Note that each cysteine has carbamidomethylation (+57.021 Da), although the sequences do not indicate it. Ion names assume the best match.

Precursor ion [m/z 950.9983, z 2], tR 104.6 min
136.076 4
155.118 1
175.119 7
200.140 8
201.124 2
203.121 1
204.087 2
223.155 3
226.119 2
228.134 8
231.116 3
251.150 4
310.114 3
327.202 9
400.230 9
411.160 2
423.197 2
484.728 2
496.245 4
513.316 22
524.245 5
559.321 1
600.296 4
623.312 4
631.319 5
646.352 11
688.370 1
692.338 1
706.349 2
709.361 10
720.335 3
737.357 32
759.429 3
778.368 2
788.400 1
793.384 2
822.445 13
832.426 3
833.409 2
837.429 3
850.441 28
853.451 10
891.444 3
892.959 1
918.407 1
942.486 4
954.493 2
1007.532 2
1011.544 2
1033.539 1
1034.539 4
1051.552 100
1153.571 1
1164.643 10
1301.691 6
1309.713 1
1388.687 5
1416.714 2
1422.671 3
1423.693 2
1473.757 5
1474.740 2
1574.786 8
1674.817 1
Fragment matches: 175.12 -> y1+, 200.14 -> a2+, 201.12 -> internal VT, 223.16 -> internal HI-CO, 226.12 -> internal PQ, 228.13 -> b2+, 251.15 -> internal HI, 310.11 -> internal GDH, 327.20 -> b3+, 400.23 -> y3+, 411.16 -> internal TGDH, 423.20 -> internal GDHI, 513.32 -> y4+, 600.30 -> b6+, 709.36 -> a7+, 720.34 -> b7-NH3+, 737.36 -> b7+, 822.45 -> a8+, 832.43 -> b8-H2O+, 833.41 -> b8-NH3+, 837.43 -> y15++, 850.44 -> b8+, 853.45 -> y7+, 942.49 -> parent-NH3++, 954.49 -> y8+, 1033.54 -> y9-H2O+, 1051.55 -> y9+, 1164.64 -> y10+, 1301.69 -> y11+, 1388.69 -> b13+, 1416.71 -> y12+, 1473.76 -> y13+, 1574.79 -> y14+
Peptide candidates:
1) NLVTGDHIPTPQDLPQR - 0.99
Monoisotopic mass: 1899.9803 Da | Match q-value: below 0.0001 | Measured neutral mass: 1899.982 Da | Residues whose order the peaks leave open: N1-L2, P11-D13, P15-Q16

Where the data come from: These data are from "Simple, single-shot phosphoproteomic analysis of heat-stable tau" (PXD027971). Species listed for the study: Macaca mulatta and Rattus norvegicus. Sample details: material: dorsolateral prefrontal cortex; time: 19.5 years of age; age group: aged, low tau phosphorylation; extract: heat-stable fraction, total lysate (unenriched). Proteins were digested with trypsin. Which instrument? Q Exactive.